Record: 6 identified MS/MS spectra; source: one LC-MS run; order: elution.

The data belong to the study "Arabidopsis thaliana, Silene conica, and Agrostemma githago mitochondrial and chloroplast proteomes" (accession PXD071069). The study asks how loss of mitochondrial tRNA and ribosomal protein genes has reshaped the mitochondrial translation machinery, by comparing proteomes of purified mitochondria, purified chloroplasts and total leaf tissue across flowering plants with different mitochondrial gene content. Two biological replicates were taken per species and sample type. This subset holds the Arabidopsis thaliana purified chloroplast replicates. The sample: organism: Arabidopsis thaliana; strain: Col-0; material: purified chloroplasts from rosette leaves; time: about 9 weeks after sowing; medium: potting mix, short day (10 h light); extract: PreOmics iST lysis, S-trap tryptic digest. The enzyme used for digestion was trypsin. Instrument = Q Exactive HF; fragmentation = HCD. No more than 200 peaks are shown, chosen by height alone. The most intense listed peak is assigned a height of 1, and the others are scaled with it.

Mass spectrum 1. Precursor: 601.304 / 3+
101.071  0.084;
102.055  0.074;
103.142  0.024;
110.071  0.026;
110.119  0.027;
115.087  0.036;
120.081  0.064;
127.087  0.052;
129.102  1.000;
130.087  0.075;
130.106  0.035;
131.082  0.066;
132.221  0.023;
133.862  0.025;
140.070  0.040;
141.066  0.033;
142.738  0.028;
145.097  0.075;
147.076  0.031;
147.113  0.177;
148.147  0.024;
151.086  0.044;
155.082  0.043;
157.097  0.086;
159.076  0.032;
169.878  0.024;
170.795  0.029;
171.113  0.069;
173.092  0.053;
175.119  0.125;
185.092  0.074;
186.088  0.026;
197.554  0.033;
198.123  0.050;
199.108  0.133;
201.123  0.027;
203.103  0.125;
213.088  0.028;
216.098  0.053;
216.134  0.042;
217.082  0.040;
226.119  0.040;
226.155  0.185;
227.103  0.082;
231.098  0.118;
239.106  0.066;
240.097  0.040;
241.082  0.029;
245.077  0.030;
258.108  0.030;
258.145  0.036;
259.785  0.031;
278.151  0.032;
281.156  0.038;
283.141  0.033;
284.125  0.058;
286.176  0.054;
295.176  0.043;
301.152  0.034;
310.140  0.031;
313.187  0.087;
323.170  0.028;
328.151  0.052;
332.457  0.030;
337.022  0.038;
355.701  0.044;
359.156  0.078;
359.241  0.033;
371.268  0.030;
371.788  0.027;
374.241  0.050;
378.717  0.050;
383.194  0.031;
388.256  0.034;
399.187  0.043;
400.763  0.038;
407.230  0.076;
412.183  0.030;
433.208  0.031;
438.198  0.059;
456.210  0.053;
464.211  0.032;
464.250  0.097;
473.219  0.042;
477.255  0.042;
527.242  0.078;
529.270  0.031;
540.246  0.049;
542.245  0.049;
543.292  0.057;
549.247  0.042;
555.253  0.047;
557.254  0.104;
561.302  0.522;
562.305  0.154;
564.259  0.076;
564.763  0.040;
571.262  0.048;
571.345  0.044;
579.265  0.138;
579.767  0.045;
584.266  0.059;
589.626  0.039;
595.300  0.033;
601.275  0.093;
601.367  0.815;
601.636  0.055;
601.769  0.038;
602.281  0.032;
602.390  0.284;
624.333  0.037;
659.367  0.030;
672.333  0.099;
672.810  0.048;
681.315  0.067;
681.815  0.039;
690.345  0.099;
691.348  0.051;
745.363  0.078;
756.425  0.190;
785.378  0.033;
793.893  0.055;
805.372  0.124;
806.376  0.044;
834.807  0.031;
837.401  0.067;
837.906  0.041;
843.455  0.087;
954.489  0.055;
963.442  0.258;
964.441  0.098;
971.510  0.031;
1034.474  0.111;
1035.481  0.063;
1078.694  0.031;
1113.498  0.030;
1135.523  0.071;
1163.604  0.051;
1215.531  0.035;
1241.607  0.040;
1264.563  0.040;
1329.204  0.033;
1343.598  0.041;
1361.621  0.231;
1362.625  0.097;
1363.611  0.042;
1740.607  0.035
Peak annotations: 147.113 y1 +K | 407.230 y3 +PY | 464.250 y4 +G | 561.302 y5 +P | 281.156 y5++ | 690.345 y6 +E | 805.372 y7 +D | 963.442 y9 +GT | 1034.474 y10 +A | 1135.523 y11 +T | 1264.563 y12 +E | 1361.621 y13 +P | 681.315 y13++ | 745.363 y14++ +K | 793.893 y15++ +P | 837.401 y16++ +S | 216.134 b2 +KS | 313.187 b3 +P | 157.097 b3++ | 1241.607 b12 | 129.102 y1-H2O | 130.087 y1-NH3 | 147.076 y2-NH3++ | 672.333 y6-H2O | 473.219 y9-H2O++ | 1343.598 y13-H2O | 785.378 y15-NH3++ | 198.123 b2-H2O | 199.108 b2-NH3 | 295.176 b3-H2O | 595.300 parent-H2O+++ | 284.125 internal EPG | 310.140 internal PET-H2O | 328.151 internal PET | 359.156 internal ETAG | 399.187 internal PETA | 456.210 internal PETAG | 557.254 internal PETAGT | 624.333 internal PKPETA | 102.055 E immonium | 130.106 y1-H2O 13C | 562.305 y5 13C | 681.815 y13++ 13C | 691.348 y6 13C | 806.376 y7 13C | 837.906 y16++ 13C | 964.441 y9 13C | 1035.481 y10 13C | 1362.625 y13 13C
Assignment: KSPKPETAGTDEPGPYK
Certainty: secure, 99%
Formula: C79H124N20O28 | Matched intensity: 47% | Bond coverage: 14 of 16

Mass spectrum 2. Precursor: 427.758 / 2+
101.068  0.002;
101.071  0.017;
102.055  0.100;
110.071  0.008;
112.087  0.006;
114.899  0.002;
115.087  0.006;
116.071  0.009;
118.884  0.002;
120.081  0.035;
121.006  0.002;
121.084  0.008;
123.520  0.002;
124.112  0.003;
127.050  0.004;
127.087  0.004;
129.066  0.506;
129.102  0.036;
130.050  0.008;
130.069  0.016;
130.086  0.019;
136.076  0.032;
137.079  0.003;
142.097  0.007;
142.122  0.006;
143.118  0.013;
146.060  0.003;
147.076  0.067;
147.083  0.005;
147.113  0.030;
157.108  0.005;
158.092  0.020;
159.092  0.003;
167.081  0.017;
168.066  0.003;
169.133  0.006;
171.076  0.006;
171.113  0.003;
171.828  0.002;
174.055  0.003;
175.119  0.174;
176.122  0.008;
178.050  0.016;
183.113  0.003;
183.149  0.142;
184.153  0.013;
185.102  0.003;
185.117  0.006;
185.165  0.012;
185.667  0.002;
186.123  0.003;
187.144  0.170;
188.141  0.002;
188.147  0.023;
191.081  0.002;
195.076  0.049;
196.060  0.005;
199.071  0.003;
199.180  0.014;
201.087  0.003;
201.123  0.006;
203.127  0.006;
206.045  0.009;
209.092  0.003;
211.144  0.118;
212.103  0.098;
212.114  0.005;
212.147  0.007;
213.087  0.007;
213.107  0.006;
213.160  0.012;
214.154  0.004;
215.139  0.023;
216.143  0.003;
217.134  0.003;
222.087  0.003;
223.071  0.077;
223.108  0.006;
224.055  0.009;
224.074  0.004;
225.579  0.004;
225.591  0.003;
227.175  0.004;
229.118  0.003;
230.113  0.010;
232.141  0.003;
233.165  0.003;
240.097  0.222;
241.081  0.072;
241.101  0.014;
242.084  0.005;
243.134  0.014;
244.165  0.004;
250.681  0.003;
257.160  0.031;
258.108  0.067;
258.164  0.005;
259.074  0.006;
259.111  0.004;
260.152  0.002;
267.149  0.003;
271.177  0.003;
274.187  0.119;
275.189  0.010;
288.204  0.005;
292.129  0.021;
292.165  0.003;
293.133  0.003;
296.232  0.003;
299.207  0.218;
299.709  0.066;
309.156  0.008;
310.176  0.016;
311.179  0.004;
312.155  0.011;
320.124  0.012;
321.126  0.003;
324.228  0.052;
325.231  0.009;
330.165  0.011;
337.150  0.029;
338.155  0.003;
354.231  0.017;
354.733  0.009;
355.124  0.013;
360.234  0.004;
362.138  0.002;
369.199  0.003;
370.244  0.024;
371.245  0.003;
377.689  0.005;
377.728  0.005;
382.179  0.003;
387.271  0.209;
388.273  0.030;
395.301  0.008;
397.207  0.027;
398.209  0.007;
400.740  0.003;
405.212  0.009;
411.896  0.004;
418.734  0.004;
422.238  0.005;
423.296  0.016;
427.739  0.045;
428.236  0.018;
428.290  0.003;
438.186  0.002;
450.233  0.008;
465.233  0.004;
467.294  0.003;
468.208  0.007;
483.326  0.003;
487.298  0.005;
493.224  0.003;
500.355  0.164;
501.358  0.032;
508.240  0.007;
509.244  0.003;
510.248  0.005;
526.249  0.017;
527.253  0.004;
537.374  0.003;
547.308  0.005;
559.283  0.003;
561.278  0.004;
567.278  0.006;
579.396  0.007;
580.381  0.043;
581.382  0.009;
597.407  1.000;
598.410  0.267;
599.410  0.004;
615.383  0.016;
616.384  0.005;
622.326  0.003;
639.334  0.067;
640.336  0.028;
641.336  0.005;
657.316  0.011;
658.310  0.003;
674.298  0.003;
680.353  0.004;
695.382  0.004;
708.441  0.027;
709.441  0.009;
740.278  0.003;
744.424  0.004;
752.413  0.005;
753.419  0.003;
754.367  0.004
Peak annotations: 175.119 y1 +R | 274.187 y2 +V | 387.271 y3 +I | 500.355 y4 +L | 250.681 y4++ | 597.407 y5 +P | 299.207 y5++ | 258.108 b2 +EQ | 157.108 y1-H2O | 158.092 y1-NH3 | 257.160 y2-NH3 | 370.244 y3-NH3 | 483.326 y4-NH3 | 580.381 y5-NH3 | 708.441 y6-NH3 | 240.097 b2-H2O | 241.081 b2-NH3 | 337.150 b3-H2O | 450.233 b4-H2O | 102.055 a1 | 230.113 a2 | 183.149 internal PL-CO | 185.165 internal IV-CO | 199.180 internal LI-CO | 211.144 internal PL | 213.160 internal IV | 227.175 internal LI | 324.228 internal PLI | 423.296 internal PLIV | 101.071 Q immonium | 112.087 R-NH3 immonium | 176.122 y1 13C | 184.153 internal PL-CO 13C | 212.147 internal PL 13C | 241.101 b2-H2O 13C | 242.084 b2-NH3 13C | 258.164 y2-NH3 13C | 259.111 b2 13C | 275.189 y2 13C | 299.709 y5++ 13C | 325.231 internal PLI 13C | 338.155 b3-H2O 13C | 371.245 y3-NH3 13C | 388.273 y3 13C | 501.358 y4 13C | 581.382 y5-NH3 13C | 598.410 y5 13C | 599.410 y5 13C2 | 709.441 y6-NH3 13C
Assignment: EQPLIVR
Certainty: secure, 99%
Formula: C38H67N11O11 | Matched intensity: 63% | Bond coverage: 5 of 6

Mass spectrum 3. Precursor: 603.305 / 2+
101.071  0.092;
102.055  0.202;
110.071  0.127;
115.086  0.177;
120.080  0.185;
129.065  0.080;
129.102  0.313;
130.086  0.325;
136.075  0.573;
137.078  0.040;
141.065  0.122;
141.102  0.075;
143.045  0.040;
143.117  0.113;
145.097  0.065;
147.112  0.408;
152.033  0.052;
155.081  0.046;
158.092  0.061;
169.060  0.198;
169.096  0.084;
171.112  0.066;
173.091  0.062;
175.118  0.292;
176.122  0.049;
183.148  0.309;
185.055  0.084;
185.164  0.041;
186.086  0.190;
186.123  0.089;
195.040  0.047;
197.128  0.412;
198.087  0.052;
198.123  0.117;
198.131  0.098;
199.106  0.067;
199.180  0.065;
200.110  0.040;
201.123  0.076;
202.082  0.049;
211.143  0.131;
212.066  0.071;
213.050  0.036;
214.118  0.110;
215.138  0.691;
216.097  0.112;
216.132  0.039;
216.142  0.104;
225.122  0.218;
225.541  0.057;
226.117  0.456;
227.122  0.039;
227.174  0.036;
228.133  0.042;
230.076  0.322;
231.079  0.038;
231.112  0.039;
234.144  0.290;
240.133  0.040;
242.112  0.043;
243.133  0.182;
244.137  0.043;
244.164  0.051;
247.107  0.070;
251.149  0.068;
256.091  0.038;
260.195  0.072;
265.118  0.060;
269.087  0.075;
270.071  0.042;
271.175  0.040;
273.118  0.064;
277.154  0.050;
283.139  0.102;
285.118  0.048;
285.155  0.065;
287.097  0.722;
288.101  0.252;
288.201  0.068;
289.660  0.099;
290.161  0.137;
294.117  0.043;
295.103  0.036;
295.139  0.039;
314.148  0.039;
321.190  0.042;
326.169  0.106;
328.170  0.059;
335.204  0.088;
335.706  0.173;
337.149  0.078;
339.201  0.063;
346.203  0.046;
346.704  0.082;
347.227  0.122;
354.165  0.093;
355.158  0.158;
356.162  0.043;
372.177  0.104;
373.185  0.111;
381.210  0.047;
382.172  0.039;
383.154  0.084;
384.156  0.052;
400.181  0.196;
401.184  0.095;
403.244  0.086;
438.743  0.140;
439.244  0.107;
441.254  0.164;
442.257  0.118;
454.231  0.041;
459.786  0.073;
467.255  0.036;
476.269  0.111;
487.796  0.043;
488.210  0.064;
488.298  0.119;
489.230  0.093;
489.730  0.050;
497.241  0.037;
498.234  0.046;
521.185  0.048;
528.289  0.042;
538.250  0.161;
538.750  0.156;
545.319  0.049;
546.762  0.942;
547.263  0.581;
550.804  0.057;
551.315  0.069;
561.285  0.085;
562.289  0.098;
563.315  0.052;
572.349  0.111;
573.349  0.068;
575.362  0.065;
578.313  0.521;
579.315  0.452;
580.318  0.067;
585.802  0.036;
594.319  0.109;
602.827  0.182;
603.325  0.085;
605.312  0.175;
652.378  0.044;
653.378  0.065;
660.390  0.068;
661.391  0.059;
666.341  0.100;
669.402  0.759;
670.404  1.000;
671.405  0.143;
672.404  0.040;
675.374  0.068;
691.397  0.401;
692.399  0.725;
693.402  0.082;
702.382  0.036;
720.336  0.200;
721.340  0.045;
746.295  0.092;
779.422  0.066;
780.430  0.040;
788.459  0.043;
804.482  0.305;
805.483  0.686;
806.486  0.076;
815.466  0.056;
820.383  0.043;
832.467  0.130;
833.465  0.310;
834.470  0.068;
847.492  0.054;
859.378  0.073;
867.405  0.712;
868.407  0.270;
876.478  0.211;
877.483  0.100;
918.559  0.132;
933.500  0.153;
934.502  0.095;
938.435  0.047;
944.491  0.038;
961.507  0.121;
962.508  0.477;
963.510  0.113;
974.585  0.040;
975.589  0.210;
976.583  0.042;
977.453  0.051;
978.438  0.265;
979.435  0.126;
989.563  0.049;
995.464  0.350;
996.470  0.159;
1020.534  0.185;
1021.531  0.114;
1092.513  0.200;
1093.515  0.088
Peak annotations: 147.112 y1 +K | 234.144 y2 +S | 347.227 y3 +L | 476.269 y4 +E | 605.312 y5 +E | 720.336 y6 +D | 867.405 y7 +F | 995.464 y8 +Q | 498.234 y8++ | 1092.513 y9 +P | 546.762 y9++ | 211.143 b2 +LP | 339.201 b3 +Q | 859.378 b7 | 129.102 y1-H2O | 130.086 y1-NH3 | 216.132 y2-H2O | 977.453 y8-H2O | 978.438 y8-NH3 | 489.230 y8-H2O++ | 538.250 y9-NH3++ | 321.190 b3-H2O | 183.148 a2 | 354.165 internal EEL-H2O | 372.177 internal EEL | 373.185 internal PQF | 488.210 internal PQFD | 521.185 internal FDEE | 746.295 internal PQFDEE | 101.071 Q immonium | 102.055 E immonium | 120.080 F immonium | 489.730 y8-H2O++ 13C | 538.750 y9-NH3++ 13C | 547.263 y9++ 13C | 721.340 y6 13C | 868.407 y7 13C | 979.435 y8-NH3 13C | 996.470 y8 13C | 1093.515 y9 13C
Assignment: LPQFDEELSK
Certainty: secure, 99%
Formula: C54H84N12O19 | Matched intensity: 28% | Bond coverage: 9 of 9

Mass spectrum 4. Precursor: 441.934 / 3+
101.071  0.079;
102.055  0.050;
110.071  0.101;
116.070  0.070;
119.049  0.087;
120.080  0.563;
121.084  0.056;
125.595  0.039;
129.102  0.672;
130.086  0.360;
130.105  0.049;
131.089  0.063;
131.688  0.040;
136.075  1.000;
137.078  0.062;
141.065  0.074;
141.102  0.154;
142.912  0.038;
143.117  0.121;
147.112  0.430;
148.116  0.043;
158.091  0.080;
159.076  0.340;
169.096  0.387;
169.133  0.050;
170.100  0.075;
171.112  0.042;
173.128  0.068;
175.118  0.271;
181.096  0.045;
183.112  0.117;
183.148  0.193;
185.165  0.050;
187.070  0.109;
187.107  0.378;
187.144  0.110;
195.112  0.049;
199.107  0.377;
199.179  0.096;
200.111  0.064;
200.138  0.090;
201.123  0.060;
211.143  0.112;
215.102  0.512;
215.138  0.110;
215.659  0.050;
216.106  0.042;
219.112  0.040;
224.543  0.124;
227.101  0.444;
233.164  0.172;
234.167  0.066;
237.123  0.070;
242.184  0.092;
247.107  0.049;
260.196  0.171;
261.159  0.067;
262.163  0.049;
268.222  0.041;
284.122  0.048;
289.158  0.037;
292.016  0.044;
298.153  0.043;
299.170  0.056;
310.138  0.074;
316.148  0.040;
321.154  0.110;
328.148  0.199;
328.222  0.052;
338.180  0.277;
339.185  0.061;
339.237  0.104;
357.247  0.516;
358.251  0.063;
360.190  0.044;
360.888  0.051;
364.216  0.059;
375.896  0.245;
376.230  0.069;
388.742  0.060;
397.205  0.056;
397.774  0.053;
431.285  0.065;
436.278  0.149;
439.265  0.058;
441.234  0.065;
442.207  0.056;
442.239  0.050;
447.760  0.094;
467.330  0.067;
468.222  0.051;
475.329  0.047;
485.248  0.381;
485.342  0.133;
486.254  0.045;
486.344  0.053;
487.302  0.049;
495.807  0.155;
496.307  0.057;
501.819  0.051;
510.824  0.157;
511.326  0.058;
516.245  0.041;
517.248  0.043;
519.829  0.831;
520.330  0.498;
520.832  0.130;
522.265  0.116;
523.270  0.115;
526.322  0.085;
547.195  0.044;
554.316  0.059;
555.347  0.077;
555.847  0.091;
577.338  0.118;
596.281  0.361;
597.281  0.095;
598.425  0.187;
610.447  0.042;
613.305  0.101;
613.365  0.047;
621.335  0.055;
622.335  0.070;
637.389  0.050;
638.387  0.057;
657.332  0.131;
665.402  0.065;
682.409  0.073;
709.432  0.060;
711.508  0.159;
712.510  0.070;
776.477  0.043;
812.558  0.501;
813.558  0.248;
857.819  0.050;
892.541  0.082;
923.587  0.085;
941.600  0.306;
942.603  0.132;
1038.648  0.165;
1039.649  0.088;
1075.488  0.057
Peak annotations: 147.112 y1 +K | 260.196 y2 +I | 357.247 y3 +P | 485.342 y4 +K | 598.425 y5 +L | 711.508 y6 +L | 812.558 y7 +T | 941.600 y8 +E | 1038.648 y9 +P | 519.829 y9++ | 555.347 y10++ +A | 215.102 b2 +VD | 129.102 y1-H2O | 130.086 y1-NH3 | 242.184 y2-H2O | 339.237 y3-H2O | 467.330 y4-H2O | 397.774 y7-H2O++ | 923.587 y8-H2O | 510.824 y9-H2O++ | 187.107 a2 | 284.122 internal DAP | 310.138 internal PET-H2O | 328.148 internal PET | 328.222 internal TLL | 441.234 internal PETL | 554.316 internal PETLL | 682.409 internal PETLLK | 102.055 E immonium | 130.105 y1-H2O 13C | 131.089 y1-NH3 13C | 148.116 y1 13C | 216.106 b2 13C | 358.251 y3 13C | 486.344 y4 13C | 511.326 y9-H2O++ 13C | 520.330 y9++ 13C | 520.832 y9++ 13C2 | 555.847 y10++ 13C | 712.510 y6 13C | 813.558 y7 13C | 942.603 y8 13C | 1039.649 y9 13C
Assignment: VDAPETLLKPIK
Certainty: secure, 99%
Formula: C61H106N14O18 | Matched intensity: 43% | Bond coverage: 10 of 11

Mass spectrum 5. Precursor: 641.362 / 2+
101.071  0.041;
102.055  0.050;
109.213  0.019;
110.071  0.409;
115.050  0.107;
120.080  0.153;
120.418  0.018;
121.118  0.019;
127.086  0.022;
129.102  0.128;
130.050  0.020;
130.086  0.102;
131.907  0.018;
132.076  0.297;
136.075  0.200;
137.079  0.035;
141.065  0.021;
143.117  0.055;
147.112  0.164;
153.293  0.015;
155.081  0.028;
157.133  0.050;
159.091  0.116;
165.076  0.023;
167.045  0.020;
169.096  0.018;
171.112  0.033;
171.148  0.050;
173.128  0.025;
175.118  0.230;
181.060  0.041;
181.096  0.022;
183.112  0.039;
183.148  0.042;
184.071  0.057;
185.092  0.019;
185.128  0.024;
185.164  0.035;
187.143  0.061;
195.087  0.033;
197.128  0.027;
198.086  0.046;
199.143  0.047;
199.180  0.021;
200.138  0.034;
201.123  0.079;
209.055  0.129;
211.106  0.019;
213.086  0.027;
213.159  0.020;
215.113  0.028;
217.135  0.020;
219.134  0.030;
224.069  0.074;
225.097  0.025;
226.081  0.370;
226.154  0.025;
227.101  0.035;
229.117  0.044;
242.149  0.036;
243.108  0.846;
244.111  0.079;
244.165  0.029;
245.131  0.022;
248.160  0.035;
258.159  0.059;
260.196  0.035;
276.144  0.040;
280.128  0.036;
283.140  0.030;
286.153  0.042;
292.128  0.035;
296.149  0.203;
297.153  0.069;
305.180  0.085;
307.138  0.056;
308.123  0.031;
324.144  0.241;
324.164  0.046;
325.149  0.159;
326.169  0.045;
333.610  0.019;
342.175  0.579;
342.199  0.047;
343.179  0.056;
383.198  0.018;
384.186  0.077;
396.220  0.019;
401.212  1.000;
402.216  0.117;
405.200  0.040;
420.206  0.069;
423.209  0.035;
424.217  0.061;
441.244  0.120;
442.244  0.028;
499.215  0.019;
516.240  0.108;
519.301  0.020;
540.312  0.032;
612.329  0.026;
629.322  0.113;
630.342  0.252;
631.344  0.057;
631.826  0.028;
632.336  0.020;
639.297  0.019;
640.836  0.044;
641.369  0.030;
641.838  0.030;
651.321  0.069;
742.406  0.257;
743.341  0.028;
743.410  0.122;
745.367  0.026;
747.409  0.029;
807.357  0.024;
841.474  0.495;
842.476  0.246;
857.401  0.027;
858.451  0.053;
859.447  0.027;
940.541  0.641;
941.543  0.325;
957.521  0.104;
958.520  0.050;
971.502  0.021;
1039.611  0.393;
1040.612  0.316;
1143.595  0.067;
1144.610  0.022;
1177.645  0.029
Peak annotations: 175.118 y1 +R | 401.212 y3 +PE | 516.240 y4 +D | 629.322 y5 +L | 742.406 y6 +L | 841.474 y7 +V | 940.541 y8 +V | 1039.611 y9 +V | 243.108 b2 +NQ | 342.175 b3 +V | 441.244 b4 +V | 540.312 b5 +V | 383.198 y3-H2O | 384.186 y3-NH3 | 499.215 y4-NH3 | 225.097 b2-H2O | 226.081 b2-NH3 | 324.164 b3-H2O | 424.217 b4-NH3 | 215.113 a2 | 171.148 internal VV-CO | 185.092 internal DP-CO | 185.164 internal VL-CO | 199.143 internal VV | 201.123 internal LD-CO | 213.086 internal DP | 213.159 internal VL | 227.101 internal PE | 229.117 internal LD | 326.169 internal LDP | 342.199 internal LLD | 101.071 Q immonium | 102.055 E immonium | 244.111 b2 13C | 343.179 b3 13C | 402.216 y3 13C | 442.244 b4 13C | 743.410 y6 13C | 842.476 y7 13C | 941.543 y8 13C | 1040.612 y9 13C
Assignment: NQVVVLLDPER
Certainty: secure, 99%
Formula: C56H96N16O18 | Matched intensity: 58% | Bond coverage: 8 of 10
Further peaks fit a co-eluting peptide: HWVLDPIDGTK/2 at m/z 640.83, with 147.112 y1 | 248.160 y2 | 305.180 y3 | 324.144 b2 | 420.206 y4 | 423.209 b3 | 630.342 y6 | 651.321 b5 | 745.367 y7 | 858.451 y8 | 957.521 y9 | 1143.595 y10

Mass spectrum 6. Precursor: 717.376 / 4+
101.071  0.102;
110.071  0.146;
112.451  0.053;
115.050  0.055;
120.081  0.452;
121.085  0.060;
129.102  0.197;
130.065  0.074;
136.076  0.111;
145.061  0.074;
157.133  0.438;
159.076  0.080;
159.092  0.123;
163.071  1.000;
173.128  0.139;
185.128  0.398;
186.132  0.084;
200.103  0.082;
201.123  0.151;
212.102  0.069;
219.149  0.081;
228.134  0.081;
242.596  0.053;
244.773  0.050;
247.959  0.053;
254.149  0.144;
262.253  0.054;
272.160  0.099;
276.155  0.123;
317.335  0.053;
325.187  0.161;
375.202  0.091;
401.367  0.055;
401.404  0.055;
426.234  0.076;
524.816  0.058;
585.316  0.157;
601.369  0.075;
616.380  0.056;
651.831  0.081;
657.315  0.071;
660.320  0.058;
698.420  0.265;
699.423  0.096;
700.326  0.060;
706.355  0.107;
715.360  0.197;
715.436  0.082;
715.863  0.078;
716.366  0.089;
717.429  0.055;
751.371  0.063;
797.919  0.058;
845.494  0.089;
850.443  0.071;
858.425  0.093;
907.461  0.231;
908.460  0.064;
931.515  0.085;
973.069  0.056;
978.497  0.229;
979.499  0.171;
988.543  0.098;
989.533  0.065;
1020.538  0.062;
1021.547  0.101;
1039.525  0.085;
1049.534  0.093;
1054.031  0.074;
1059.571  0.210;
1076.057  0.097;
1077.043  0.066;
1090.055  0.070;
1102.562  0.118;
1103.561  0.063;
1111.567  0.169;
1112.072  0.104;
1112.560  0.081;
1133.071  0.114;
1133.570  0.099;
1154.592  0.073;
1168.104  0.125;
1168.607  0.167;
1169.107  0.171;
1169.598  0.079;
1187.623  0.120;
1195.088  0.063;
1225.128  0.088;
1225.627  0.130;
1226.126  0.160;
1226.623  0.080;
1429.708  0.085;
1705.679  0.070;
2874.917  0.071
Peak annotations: 163.071 y2 +SG | 276.155 y3 +L | 185.128 b2 +LA | 272.160 b3 +S | 660.320 b7 | 1429.708 b14 | 715.360 b14++ | 1076.057 b21++ | 1111.567 b22++ +A | 1168.104 b23++ +I | 1225.128 b24++ +N | 145.061 y2-H2O | 1021.547 y11-H2O | 254.149 b3-H2O | 325.187 b4-H2O | 426.234 b5-H2O | 706.355 b14-H2O++ | 1102.562 b22-H2O++ | 157.133 a2 | 159.076 internal AS | 173.128 internal LS-CO | 200.103 internal AQ | 201.123 internal LS | 228.134 internal IN | 101.071 Q immonium | 110.071 H immonium | 186.132 b2 13C | 715.863 b14++ 13C | 716.366 b14++ 13C2 | 1112.072 b22++ 13C | 1168.607 b23++ 13C | 1169.107 b23++ 13C2 | 1225.627 b24++ 13C | 1226.126 b24++ 13C2 | 1226.623 b24++ 13C3
Assignment: LASATTDLEKAEAQIGVEVHSAINAALSG
Certainty: probable, 90%
Formula: C122H204N34O45 | Matched intensity: 49% | Bond coverage: 10 of 28 | From protein: ATP synthase subunit delta', mitochondrial (At5g47030, Q96252) | Residues: 175-203